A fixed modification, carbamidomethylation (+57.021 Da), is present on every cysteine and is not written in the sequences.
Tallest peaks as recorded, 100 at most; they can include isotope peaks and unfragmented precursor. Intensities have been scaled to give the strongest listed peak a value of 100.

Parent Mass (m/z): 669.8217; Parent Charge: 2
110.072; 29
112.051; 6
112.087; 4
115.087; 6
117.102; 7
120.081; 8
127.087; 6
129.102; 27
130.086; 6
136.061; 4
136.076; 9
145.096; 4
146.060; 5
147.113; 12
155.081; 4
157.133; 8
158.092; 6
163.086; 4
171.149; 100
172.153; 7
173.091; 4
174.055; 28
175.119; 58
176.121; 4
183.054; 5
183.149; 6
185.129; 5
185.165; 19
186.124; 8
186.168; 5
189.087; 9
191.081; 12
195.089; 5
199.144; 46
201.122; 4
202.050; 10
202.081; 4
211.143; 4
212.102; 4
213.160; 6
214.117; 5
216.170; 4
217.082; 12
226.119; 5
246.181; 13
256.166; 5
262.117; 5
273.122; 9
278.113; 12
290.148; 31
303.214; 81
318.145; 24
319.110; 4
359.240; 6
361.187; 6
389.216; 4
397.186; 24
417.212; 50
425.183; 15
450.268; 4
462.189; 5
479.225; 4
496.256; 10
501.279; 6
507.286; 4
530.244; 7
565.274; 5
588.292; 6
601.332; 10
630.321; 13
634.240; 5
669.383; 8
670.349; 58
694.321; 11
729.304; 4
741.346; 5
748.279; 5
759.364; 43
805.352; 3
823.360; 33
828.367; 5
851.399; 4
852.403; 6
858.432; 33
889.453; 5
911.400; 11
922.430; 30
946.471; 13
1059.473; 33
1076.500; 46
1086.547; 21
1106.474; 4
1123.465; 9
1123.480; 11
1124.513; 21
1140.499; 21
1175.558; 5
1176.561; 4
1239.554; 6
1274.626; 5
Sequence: VVW[+31.9898]VEEM[+15.9949]DKR
Conf.: strong
Mods: dioxidation on W3 and oxidation on M7
Elemental formula: C57H91N15O20S
Precursor mass error: +0.2 ppm
Share of listed intensity explained: 45%
Bonds covered: 7 of 9
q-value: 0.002
Observed mass: 1337.629 Da
Order taken from the database: M7-D8
Fragment annotation: 112.087 R-NH3 immonium, 158.092 y1-NH3, 171.149 a2, 172.153 a2 isotope, 175.119 y1, 176.121 y1 isotope, 199.144 b2, 303.214 y2, 389.216 a3, 417.212 b3, 501.279 y4-CH4SO, 565.274 y4, 630.321 y5-CH4SO, 694.321 y5, 759.364 y6-CH4SO, 805.352 y6-H2O, 823.360 y6, 858.432 y7-CH4SO, 922.430 y7, 1076.500 y8-CH4SO, 1123.465 y8-NH3, 1140.499 y8

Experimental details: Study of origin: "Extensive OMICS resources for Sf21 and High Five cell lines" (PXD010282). Species listed for the study: Spodoptera frugiperda and Trichoplusia ni. Conditions of this sample: strain: Sf21; material: cells; extract: tryptic peptides, high pH reversed-phase prefractionated; method: MaxQuant Andromeda peak list, HCD FTMS. The protease used was trypsin. The software merged each recognised isotope cluster into one peak at charge 1.